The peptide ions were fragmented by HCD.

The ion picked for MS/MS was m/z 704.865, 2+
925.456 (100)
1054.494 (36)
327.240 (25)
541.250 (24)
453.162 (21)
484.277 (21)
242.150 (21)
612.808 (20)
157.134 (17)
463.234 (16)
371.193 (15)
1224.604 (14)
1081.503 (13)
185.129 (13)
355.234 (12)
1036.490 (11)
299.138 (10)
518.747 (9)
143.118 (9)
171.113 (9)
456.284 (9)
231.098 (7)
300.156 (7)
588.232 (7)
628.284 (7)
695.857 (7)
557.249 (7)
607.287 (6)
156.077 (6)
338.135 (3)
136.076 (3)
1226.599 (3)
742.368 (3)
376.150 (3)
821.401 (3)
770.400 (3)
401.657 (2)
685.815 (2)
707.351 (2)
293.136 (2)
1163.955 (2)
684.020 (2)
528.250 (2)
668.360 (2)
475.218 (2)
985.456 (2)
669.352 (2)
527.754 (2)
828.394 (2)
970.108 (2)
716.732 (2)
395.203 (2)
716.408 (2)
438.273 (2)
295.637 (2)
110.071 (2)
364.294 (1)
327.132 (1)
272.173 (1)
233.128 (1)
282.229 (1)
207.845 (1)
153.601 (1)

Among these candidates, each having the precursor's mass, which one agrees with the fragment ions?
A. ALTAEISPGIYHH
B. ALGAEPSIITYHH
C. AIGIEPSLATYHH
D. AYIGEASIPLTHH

C

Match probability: 0.99
Fragment annotation: imm H (110.071), imm Y (136.076), internal-IG-CO (143.118), y(1) (156.077), a(2) (157.134), internal-IG (171.113), b(2) (185.129), b(3) (242.150), y(2) (293.136), internal-GIE (300.156), a(4) (327.240), b(4) (355.234), y(6)++ (371.193), a(5) (456.284), y(8)++ (463.234), b(5) (484.277), y(9)-H2O++ (518.747), y(9)++ (527.754), y(4) (557.249), y(11)++ (612.808), y(5) (628.284), b(7) (668.360), y(12)++ (669.352), parent-H2O++ (695.857), y(7) (828.394), y(8) (925.456), y(9)-H2O (1036.490), y(9) (1054.494), y(11) (1224.604)